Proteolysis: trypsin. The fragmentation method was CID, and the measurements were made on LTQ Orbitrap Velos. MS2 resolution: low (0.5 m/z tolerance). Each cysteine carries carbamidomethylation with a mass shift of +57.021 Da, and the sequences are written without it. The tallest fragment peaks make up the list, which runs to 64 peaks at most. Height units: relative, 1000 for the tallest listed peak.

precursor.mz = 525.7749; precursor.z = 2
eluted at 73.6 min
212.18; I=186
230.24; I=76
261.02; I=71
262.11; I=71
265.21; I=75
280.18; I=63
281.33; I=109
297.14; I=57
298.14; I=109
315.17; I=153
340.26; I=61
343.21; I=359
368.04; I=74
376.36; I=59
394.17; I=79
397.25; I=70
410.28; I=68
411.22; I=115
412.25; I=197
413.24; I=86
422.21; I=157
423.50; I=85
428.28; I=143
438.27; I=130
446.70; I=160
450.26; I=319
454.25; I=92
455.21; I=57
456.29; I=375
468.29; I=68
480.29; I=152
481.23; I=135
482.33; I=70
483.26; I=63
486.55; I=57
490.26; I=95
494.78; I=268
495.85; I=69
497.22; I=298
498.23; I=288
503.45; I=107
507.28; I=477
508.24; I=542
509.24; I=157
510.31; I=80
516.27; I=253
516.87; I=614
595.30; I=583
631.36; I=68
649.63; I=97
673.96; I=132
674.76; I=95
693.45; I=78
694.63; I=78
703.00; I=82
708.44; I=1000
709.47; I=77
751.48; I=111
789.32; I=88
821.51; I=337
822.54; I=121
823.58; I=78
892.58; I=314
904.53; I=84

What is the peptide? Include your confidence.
{"GTALLDFADK": "almost certain"}

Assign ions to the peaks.
212.18 b3-H2O, 230.24 b3, 298.14 y5++, 315.17 y3-H2O or a4, 343.21 b4, 411.22 y7++, 428.28 a5, 438.27 b5-H2O, 446.70 y8++, 456.29 b5, 480.29 y4, 497.22 y9++, 516.87 p-H2O++, 595.30 y5, 708.44 y6, 709.47 y6 13C, 789.32 b8, 821.51 y7, 822.54 y7 13C, 892.58 y8, 904.53 b9

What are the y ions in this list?
y4, y5, y6, y7, y8 and y9.

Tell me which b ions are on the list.
b3, b4, b5, b8 and b9.

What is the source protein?
Lipoprotein (MXAN_0976, Q1DDN6), residues 119 to 128.

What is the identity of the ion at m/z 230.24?
The annotation at m/z 230.24 is b3, which stands for the first 3 residues (GTA), charge 1+.